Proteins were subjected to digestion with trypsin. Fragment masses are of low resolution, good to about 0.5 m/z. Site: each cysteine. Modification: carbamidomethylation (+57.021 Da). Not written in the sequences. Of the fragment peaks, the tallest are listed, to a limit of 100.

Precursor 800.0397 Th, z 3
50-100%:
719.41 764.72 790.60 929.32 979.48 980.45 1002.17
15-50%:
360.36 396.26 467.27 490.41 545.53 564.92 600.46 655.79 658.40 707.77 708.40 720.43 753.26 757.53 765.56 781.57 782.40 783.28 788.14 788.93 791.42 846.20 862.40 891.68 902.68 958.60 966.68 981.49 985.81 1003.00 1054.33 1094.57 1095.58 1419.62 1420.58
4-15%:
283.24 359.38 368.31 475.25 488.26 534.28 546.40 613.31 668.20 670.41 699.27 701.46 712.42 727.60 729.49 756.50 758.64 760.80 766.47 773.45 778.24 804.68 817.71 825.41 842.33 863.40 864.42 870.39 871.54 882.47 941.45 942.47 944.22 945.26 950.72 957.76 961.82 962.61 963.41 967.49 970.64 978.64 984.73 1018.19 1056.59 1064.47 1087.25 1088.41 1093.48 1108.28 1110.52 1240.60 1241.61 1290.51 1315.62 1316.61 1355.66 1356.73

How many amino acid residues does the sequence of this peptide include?
The peptide has 20 residues.

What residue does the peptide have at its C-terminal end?
It is arginine (R).

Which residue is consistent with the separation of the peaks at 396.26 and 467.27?
The observed gap, 71.01, agrees with the residue mass of alanine (A), 71.04.

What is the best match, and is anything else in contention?
1. [-17.0265]-QNGLAQLVHDCAEPYPFYHR | 99%

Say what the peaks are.
360.36: y(5)++; 396.26: b(4); 467.27: b(5); 475.25: y(3); 490.41: y(7)++; 670.41: y(10)++; 701.46: b(13)-H2O++ or y(5)-H2O; 708.40: b(7); 719.41: y(5); 720.43: y(5) 13C; 846.20: y(13)++; 882.47: y(6); 902.68: y(14)++; 966.68: y(15)++; 979.48: y(7); 980.45: y(7) 13C; 1002.17: y(16)++; 1087.25: y(18)++; 1419.62: b(13); 1420.58: b(13) 13C